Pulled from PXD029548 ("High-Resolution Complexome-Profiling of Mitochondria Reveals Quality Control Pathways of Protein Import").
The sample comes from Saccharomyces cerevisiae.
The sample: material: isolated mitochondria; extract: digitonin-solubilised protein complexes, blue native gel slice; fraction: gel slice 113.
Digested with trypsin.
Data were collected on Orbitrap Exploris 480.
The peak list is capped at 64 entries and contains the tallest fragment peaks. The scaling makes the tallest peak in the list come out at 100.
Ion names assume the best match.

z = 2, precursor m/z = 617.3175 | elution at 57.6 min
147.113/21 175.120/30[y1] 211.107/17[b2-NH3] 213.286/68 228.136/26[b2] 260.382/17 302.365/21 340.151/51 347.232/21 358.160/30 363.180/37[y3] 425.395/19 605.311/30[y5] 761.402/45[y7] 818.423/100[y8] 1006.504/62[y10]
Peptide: LNSTGGVIEGMR
Confidence in the match: 99%
Modifications: none
Elemental formula: C50H88N16O18S
Mass error: +1.7 ppm
Bonds covered: 6 of 11
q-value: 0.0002
From protein: DNA-directed RNA polymerase, mitochondrial (RPO41, P13433)
Protein's organism: Saccharomyces cerevisiae